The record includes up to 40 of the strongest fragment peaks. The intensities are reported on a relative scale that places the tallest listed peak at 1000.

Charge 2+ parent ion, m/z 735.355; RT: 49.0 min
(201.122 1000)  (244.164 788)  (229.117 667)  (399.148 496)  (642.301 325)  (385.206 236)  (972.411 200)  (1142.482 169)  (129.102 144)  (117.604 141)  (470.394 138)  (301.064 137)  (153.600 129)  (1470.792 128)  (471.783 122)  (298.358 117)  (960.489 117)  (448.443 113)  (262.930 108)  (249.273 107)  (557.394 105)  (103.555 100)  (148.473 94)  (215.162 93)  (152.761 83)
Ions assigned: 244.164 -> y2, 642.301 -> y6, 229.117 -> b2, 385.206 -> b4, 129.102 -> y1-H2O, 201.122 -> a2, 399.148 -> internal PADD
Proposed peptide: DIVGLSDQPADDPK
P(correct): 0.90
Chemical formula: C62H100N16O25
Calculated mass: 1468.7046 Da
Share of listed intensity explained: 62%
Protein: Stress-induced protein (NITMOv2_2080, A0A0K2GD28)
Neutral mass: 1468.695 Da
Order not shown by the fragments: D1-I2, V3-G4, L5-Q8, P9-D12, P13-K14

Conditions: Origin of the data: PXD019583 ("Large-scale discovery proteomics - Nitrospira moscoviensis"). The sample was taken from Nitrospira moscoviensis. Conditions of this sample: run type: fraction series; strain: M-1; genome: NZ_CP011801.1; material: cells; medium: NOB mineral salts medium with nitrite; setting: membrane bioreactor, steady state; extract: soluble protein fraction, high pH reversed-phase fractionated; fraction: high pH fraction 1. Proteolysis: trypsin. Data acquired on Q Exactive.